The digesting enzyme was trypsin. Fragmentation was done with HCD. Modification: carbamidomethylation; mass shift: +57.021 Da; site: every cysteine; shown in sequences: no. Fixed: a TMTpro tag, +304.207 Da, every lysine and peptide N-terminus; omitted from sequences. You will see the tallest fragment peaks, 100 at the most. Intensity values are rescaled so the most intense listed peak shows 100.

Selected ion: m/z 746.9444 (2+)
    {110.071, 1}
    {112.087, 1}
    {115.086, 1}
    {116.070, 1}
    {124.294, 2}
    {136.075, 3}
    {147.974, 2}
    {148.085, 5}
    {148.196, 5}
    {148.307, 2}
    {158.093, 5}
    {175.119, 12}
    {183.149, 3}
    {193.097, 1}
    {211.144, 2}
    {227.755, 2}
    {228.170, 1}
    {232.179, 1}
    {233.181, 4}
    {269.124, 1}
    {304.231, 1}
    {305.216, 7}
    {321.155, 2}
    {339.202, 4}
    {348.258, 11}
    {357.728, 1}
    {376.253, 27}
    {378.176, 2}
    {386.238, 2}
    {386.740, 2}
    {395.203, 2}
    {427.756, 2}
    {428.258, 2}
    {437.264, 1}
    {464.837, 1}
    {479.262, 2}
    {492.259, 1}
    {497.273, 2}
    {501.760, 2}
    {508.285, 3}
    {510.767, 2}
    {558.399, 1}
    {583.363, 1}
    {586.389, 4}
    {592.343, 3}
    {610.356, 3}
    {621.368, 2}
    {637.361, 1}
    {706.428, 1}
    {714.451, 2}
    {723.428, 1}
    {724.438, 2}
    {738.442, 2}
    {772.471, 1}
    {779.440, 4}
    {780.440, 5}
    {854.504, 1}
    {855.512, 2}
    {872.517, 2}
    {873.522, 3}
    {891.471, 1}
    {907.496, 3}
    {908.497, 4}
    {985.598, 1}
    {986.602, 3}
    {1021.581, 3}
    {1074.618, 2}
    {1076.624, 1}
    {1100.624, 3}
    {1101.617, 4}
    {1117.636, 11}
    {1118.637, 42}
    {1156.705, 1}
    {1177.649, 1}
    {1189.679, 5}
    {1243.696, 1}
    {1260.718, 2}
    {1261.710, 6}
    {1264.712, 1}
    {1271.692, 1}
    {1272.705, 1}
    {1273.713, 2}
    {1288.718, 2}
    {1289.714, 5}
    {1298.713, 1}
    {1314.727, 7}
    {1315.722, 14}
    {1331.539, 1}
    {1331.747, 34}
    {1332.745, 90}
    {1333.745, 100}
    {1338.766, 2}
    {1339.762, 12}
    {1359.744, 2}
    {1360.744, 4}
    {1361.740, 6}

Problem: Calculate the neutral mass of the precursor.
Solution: 1491.874 Da = 2 × (m/z − 1.00728).

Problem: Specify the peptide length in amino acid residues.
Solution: 11 residues in total.

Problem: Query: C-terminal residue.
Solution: Residue: arginine (R).

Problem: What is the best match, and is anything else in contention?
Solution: APLQGTLLGYR (prob. 0.99)

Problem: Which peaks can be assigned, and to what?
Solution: 376.25 -> b1+; 175.12 -> y1+; 348.26 -> a1+; 1117.64 -> y10+; 305.22 -> tag ion; 158.09 -> y1-NH3+; 586.39 -> b3+; 779.44 -> y7+; 136.08 -> immonium Y; 907.50 -> y8+; 508.29 -> y4+; 1100.62 -> y10-NH3+; 378.18 -> y3-NH3+; 395.20 -> y3+; 872.52 -> b6+; 714.45 -> b4+; 621.37 -> y5+; 738.44 -> p-NH3++; 321.16 -> y2-NH3+; 985.60 -> b7+; 854.50 -> b6-H2O+; 112.09 -> immonium R-NH3; 558.40 -> a3+